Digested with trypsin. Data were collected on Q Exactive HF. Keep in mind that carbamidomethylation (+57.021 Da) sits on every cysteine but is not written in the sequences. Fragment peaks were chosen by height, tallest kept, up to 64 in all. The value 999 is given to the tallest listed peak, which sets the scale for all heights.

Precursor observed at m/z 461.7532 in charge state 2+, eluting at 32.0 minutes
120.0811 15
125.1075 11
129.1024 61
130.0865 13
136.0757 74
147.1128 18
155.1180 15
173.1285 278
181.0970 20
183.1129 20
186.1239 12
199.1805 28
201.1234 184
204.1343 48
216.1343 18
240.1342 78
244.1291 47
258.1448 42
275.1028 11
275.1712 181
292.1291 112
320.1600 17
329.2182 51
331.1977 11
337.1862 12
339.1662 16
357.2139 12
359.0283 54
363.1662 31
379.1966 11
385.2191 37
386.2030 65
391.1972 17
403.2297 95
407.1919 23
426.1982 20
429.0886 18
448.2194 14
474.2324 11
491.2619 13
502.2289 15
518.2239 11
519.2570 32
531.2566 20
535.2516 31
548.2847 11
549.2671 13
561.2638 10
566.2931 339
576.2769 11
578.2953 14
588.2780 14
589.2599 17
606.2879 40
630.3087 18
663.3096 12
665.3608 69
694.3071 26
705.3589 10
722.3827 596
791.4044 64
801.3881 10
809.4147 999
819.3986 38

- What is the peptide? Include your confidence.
  1. ISGVYQAGK, 99%

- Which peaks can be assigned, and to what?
  809.4147: y8
722.3827: y7
566.2931: y5
173.1285: a2
201.1234: b2
275.1712: y3
292.1291: int. YQ
403.2297: y4
240.1342: b3-H2O
136.0757: imm. Y
665.3608: y6
386.2030: y4-NH3
791.4044: y8-H2O
129.1024: y1-H2O
329.2182: a4
204.1343: y2
244.1291: int. SGV
258.1448: b3
385.2191: y4-H2O
363.1662: int. YQA
407.1919: int. SGVY
183.1129: b2-H2O
147.1128: y1
320.1600: int. GVY
391.1972: int. VYQ
448.2194: int. GVYQ
549.2671: y5-NH3
130.0865: y1-NH3
357.2139: b4
186.1239: y2-H2O
705.3589: y7-NH3

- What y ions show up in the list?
  y1, y2, y3, y4, y5, y6, y7 and y8.

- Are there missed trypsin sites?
  No, none.

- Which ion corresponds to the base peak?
  mz=809.4147; ion=y8; description=the last 8 residues (SGVYQAGK), charge 1+

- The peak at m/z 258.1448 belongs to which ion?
  m/z 258.1448 = b3; the first 3 residues (ISG), charge 1+.